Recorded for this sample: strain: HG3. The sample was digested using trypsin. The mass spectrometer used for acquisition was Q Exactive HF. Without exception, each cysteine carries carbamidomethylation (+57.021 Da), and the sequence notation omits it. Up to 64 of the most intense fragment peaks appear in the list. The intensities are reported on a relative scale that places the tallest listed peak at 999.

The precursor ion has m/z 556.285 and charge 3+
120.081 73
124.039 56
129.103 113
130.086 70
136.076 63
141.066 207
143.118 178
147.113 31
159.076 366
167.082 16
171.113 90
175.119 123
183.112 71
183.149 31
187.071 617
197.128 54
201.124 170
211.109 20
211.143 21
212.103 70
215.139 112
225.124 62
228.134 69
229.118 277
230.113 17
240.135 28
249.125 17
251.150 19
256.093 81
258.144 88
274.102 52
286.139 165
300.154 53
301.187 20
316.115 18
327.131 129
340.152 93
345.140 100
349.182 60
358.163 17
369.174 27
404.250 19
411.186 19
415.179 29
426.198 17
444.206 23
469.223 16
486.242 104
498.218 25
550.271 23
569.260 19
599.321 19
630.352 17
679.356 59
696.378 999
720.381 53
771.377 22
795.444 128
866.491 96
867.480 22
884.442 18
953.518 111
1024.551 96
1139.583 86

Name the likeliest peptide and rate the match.
GEVELDASAVPLHSSR
Probability correct: 99%
Alternatives: none close

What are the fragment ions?
AV-28 internal = 143.118, a2 = 159.076, AV internal = 171.113, y1 = 175.119, PL-28 internal = 183.149, b2 = 187.071, VP internal = 197.128, EV-28 internal = 201.124, EV-18 internal = 211.109, PL internal = 211.143, ASA-18 internal = 212.103, EV internal = 229.118, ASA internal = 230.113, LH internal = 251.150, DAS-18 internal = 256.093, a3 = 258.144, DAS internal = 274.102, b3 = 286.139, LDA internal = 300.154, EVE-18 internal = 340.152, DASA internal = 345.140, y3 = 349.182, EVE internal = 358.163, b4 = 415.179, y4-17 = 469.223, y4 = 486.242, y5 = 599.321, y6-17 = 679.356, y6 = 696.378, y7 = 795.444, y8 = 866.491, y9 = 953.518, y10 = 1024.551, y11 = 1139.583

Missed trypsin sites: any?
It has none.

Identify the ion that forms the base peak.
The peak at m/z 696.378 comes from y6, that is, the last 6 residues (PLHSSR), charge 1+.